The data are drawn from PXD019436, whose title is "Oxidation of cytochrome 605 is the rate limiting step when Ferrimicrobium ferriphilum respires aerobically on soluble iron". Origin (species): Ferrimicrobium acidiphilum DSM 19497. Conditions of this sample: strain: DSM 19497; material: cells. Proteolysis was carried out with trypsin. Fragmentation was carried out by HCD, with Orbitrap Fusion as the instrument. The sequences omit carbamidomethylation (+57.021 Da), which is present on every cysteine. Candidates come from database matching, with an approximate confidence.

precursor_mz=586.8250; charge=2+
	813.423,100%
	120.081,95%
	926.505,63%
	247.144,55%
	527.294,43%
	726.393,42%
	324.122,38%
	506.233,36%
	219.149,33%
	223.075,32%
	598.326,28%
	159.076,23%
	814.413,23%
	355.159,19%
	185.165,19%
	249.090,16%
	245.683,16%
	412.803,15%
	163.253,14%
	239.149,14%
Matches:
1) VFLSQAPTGPR (0.99)
Modifications: none
Chemical formula: C53H85N15O15
Theoretical neutral mass: 1171.6350 Da
Precursor error: +0.4 ppm
Matched intensity: 67%
Bond coverage: 5 of 10
Source protein: NAD-specific glutamate dehydrogenase (gdhB, A0A0D8FYP6)
Protein positions: 391-401
Observed mass: 1171.635 Da
Specificity: one end was not made by the enzyme
Order not shown by the fragments: V1-F2, P7-R11
What each peak is:
* 120.08 = imm(F)
* 159.08 = internal TG
* 219.15 = a2
* 247.14 = b2
* 527.29 = y5
* 598.33 = y6
* 726.39 = y7
* 813.42 = y8
* 926.51 = y9